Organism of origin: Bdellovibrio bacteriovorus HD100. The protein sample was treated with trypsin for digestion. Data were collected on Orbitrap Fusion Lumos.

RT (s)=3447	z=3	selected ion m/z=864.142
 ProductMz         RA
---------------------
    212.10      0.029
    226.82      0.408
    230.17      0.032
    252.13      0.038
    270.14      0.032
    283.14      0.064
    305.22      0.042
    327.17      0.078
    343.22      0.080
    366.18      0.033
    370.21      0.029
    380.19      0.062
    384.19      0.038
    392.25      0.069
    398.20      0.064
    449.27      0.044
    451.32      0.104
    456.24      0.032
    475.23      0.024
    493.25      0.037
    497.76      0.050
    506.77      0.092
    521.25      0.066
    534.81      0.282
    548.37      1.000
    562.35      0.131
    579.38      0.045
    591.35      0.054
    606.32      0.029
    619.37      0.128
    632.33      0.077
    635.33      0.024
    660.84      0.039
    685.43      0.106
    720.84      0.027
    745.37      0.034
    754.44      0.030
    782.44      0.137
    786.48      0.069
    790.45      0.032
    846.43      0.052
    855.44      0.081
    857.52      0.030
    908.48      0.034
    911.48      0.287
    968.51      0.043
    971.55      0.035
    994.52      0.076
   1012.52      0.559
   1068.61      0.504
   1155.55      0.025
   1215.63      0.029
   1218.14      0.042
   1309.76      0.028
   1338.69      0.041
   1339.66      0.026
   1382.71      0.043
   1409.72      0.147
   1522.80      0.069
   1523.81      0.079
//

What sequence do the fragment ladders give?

For the precursor at m/z 864.142 in charge state 3+, the neutral mass is 2589.404 Da.

y series from the C-terminal end, starting value H2O + H+ (19.018):
y1 451.32: +432.30 = K(+304.21)
y2 548.37: +97.05 = P
y3 685.43: +137.06 = H
y4 786.48: +101.05 = T
y5 857.52: +71.04 = A
y6 971.55: +114.03 = N
y7 1068.61: +97.06 = P
y? 1309.76: +241.15 = perhaps L/I + Q (order unknown)
From the final y ion to the whole peptide (MH+): 1280.65 = an unresolved gap

b series, read from the N-terminus, starting from a proton (1.007):
b1 392.25: +391.24 = S with the terminal +304.21
b2 449.27: +57.02 = G
b3 562.35: +113.08 = L/I
b4 619.37: +57.02 = G
b5 782.44: +163.07 = Y
b6 911.48: +129.04 = E
b7 1012.52: +101.04 = T
b? 1338.69: +326.17 = an unresolved gap
b? 1409.72: +71.03 = A
b? 1522.80: +113.08 = L/I

Between the cleavages of b 1012.52 and y 1309.76, by the precursor mass: 269.14 = an unresolved gap
Between the cleavages of b 1338.69 and y 1309.76, by the precursor mass: 57.03 = G

The steps fix [TMTpro]-SGLGYET[gap 269.14]GALPNATHPK[TMTpro], where a mass stands for residues that they leave open. I and L are not distinguished.

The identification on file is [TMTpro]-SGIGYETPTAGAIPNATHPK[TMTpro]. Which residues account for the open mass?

PTA accounts for the 269.14 gap (calc. 269.138).
The whole peptide comes to 2589.405 Da, against 2589.404 measured.

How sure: 99%
Fragment assignments:
int PN	212.10
int PTA-H2O	252.13
int PTA	270.14
int PNA	283.14
intact tag	305.22
int PTAG	327.17
y3++	343.22
int PNAT	384.19
b1+	392.25
int PTAGA	398.20
b2+	449.27
y1+	451.32
int PNATH	521.25
y7++	534.81
y2+	548.37
b3+	562.35
y8++	591.35
b4+	619.37
y3+	685.43
a5+	754.44
b5+	782.44
y4+	786.48
y5+	857.52
b6+	911.48
y6+	971.55
b7-H2O+	994.52
b7+	1012.52
y7+	1068.61
y10+	1309.76
b11+	1338.69
b12+	1409.72
b13+	1522.80
b13+ isotope	1523.81